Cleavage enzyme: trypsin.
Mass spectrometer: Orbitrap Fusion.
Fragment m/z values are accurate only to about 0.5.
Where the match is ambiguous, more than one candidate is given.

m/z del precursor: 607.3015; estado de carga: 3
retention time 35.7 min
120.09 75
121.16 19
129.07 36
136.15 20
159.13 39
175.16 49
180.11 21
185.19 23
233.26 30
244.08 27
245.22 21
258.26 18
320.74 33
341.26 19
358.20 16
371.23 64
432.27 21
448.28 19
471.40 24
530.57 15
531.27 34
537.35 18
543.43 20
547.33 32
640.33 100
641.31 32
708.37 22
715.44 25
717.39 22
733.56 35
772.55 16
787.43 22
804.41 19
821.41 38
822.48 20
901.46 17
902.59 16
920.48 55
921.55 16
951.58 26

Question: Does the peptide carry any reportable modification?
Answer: Yes, namely oxidation on M10.

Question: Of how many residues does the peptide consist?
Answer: Residues: 16.

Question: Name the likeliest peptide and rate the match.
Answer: KDDFSDIVLM(+15.99)PGDPVR
Probability: 99%

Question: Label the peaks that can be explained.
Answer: 120.09 -> immonium F; 175.16 -> y1; 180.11 -> b3^2+; 244.08 -> b2; 320.74 -> y6^2+; 341.26 -> b3-18; 371.23 -> y3; 543.43 -> y5; 640.33 -> y6; 641.31 -> y6 isotope; 708.37 -> b6; 787.43 -> y7; 804.41 -> b7-17; 821.41 -> b7; 822.48 -> b7 isotope; 920.48 -> b8; 921.55 -> b8 isotope

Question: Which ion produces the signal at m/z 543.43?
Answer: m/z 543.43 is due to y5, that is, the last 5 residues (GDPVR), charge 1+.